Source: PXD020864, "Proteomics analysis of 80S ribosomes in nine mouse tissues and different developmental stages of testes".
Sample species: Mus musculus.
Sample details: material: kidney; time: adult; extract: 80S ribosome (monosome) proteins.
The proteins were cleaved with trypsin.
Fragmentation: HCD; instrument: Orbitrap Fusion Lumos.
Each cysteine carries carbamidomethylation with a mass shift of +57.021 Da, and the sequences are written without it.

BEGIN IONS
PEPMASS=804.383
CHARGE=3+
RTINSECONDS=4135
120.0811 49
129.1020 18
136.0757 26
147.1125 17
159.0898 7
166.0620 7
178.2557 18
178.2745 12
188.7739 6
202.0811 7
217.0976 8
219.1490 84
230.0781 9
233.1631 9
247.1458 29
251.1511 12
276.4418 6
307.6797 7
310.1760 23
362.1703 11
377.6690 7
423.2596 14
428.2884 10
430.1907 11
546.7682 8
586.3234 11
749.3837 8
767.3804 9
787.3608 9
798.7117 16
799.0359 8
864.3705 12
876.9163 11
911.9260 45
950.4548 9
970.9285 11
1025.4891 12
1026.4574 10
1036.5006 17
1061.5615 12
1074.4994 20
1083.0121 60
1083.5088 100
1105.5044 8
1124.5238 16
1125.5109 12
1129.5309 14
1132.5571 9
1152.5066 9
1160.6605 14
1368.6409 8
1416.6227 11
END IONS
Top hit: FVDNIASREDLDSAEYYLYK
Probability correct: 99%
Elemental formula: C109H159N25O37
Calculated mass: 2410.1329 Da
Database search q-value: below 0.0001
Protein: Small ribosomal subunit protein mS27 (Mrps27, Q8BK72)
Observed mass: 2410.127 Da
Order not shown by the fragments: F1-V2, N4-I5, A6-D12, S13-E15
Fragment annotation:
* 147.1125 = y1
* 310.1760 = y2
* 423.2596 = y3
* 586.3234 = y4
* 749.3837 = y5
* 1036.5006 = y8
* 911.9260 = y15^2
* 1025.4891 = y17^2
* 1083.0121 = y18^2
* 247.1458 = b2
* 362.1703 = b3
* 129.1020 = y1-18
* 1074.4994 = y18-17^2
* 1129.5309 = b10-18
* 219.1490 = a2
* 798.7117 = p-17^3
* 202.0811 = int. DN-28
* 230.0781 = int. DN
* 120.0811 = imm F
* 136.0757 = imm Y
* 1083.5088 = y18^2+i